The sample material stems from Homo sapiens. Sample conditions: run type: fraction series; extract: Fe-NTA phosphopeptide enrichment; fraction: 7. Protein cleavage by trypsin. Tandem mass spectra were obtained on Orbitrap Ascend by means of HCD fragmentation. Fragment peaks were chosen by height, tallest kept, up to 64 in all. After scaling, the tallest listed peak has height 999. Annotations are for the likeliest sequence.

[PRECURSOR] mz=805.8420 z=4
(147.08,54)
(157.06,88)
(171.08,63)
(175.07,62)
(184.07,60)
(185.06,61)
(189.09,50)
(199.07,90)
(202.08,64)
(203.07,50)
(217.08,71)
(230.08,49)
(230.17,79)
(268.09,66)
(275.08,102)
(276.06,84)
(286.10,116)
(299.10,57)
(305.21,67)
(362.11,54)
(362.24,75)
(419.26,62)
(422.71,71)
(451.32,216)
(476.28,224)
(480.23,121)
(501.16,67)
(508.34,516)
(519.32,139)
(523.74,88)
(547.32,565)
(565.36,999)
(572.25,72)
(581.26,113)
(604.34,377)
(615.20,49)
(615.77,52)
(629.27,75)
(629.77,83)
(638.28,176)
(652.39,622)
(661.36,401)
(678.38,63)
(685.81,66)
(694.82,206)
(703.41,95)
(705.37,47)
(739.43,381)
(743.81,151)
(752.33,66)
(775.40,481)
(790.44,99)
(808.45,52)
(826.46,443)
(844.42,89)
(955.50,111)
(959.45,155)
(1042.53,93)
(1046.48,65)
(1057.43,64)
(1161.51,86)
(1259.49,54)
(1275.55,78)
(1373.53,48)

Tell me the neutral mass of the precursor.
That works out to 3219.339 Da: (m/z − 1.00728) × 4.

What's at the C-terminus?
Lysine (K)

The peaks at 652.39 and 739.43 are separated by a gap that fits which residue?
Gap of 87.04 observed, consistent with residue mass 87.03 for serine (S).

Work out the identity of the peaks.
147.08 = int SS-CO; 157.06 = int SS-H2O; 171.08 = int ST-H2O; 175.07 = int SS; 184.07 = int NS-H2O; 185.06 = int DS-H2O; 189.09 = int ST; 199.07 = int TD-H2O; 202.08 = int NS; 203.07 = int DS; 217.08 = int TD; 230.08 = int DN; 275.08 = int C[+57.0215]N; 276.06 = int DC[+57.0215]; 305.21 = whole tag; 362.11 = int C[+57.0215]NS; 362.24 = b1; 419.26 = b2; 451.32 = y1; 476.28 = b3; 508.34 = y2; 519.32 = a4; 547.32 = b4; 565.36 = y3; 604.34 = b5; 652.39 = y4; 661.36 = b6; 739.43 = y5; 775.40 = b7; 808.45 = y6-H2O; 826.46 = y6; 844.42 = b8-H3PO4; 955.50 = y7; 959.45 = b9-H3PO4; 1042.53 = y8; 1046.48 = b10-H3PO4; 1057.43 = b9; 1161.51 = b11-H3PO4; 1259.49 = b11; 1275.55 = b12-H3PO4; 1373.53 = b12

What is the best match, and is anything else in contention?
1. [+304.2071]-GGGAGGNS[+79.9663]DSDNLDSTDC[+57.0215]NSESSSGGK[+304.2071] (confidence 99%)

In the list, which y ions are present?
y1, y2, y3, y4, y5, y6, y7 and y8.

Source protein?
Ankyrin repeat and KH domain-containing protein 1 (ANKHD1, Q8IWZ3), residues 1584 to 1610.

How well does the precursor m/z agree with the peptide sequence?
The mass error is -0.1 ppm, as the calculated m/z is 805.8421.

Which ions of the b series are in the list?
b1, b2, b3, b4, b5, b6, b7, b9, b11 and b12.